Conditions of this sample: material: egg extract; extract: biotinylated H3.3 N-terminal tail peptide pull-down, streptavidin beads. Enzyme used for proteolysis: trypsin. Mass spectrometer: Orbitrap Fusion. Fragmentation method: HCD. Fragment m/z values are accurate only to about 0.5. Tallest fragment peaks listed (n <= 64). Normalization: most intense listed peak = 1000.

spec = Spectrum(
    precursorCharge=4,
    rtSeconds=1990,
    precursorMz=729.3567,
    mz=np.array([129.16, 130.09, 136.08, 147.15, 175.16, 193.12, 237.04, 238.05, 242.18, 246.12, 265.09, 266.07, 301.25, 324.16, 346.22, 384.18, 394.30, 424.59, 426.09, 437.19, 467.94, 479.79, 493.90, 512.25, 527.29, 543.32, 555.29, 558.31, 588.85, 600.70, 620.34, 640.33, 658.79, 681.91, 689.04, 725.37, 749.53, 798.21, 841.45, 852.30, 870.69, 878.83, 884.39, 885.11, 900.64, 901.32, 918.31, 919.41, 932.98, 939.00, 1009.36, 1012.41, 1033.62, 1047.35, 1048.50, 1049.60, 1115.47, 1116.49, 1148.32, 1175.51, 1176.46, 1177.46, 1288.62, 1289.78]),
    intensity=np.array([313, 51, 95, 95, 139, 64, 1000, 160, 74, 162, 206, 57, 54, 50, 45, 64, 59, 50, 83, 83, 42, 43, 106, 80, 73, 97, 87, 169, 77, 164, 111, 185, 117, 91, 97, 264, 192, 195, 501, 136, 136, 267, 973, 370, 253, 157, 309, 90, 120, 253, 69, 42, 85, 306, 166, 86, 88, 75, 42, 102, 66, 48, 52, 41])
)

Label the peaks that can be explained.
ion	m/z
y1	175.16
y2	246.12
y5	620.34
y8	918.31
y9	1047.35
y10	1175.51
y11	1288.62
y15++	852.30
y16++	900.64
y16+++	600.70
y18++	1033.62
y22+++	841.45
y23+++	884.39
b2	265.09
b3	394.30
b8++	493.90
b9	1115.47
b9++	558.31
b15++	870.69
b20++	1148.32
y8-NH3	901.32
a2	237.04
Y immonium	136.08
y8 13C	919.41
y9 13C	1048.50
b9 13C	1116.49
y10 13C	1176.46
y11 13C	1289.78

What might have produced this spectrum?
  TYEEGLRHEPTNAQLKEGLQNMEAR	almost certain, 99%

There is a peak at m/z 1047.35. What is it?
The ion at m/z 1047.35 is y9, corresponding to the last 9 residues (EGLQNMEAR), charge 1+.

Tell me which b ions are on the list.
b2, b3, b8, b9, b15 and b20.